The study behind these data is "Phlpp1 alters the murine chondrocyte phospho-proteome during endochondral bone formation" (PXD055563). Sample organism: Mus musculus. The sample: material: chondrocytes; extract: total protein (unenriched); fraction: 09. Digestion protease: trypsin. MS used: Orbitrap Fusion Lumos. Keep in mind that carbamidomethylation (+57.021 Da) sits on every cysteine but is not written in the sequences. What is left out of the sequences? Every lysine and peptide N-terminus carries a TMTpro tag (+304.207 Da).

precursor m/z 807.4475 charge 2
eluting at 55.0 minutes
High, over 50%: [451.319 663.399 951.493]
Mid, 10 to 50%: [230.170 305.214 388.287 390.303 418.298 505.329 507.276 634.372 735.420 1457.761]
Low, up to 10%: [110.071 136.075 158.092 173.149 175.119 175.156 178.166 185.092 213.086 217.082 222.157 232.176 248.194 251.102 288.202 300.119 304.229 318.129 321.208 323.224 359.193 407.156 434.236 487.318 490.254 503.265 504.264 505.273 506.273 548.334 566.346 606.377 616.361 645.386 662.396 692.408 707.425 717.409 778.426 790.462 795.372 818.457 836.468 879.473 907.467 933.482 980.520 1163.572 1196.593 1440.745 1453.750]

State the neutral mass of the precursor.
1612.880 Da = 2 × (m/z − 1.00728).

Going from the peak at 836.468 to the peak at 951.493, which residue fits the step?
The difference is 115.025, which corresponds to aspartate (D), residue mass 115.027.

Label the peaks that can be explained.
185.092: internal DP-28; 213.086: internal DP; 217.082: internal SE; 300.119: internal SET-18; 305.214: tag ion; 318.129: internal SET; 390.303: a1; 418.298: b1; 451.319: y1; 487.318: b2-18; 505.329: b2; 548.334: y2-18; 566.346: y2; 606.377: a3; 616.361: b3-18; 634.372: b3; 645.386: y3-18; 663.399: y3; 707.425: a4; 717.409: b4-18; 735.420: b4; 778.426: y4; 818.457: b5-18; 836.468: b5; 879.473: y5; 933.482: b6-18; 951.493: b6; 980.520: y6; 1163.572: b8; 1196.593: y8

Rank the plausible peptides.
LSETTDPDK
Match confidence: near certain

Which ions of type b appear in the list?
b1, b2, b3, b4, b5, b6 and b8.

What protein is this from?
Cysteine--tRNA ligase, cytoplasmic (Cars1, Q9ER72), residues 223 to 231.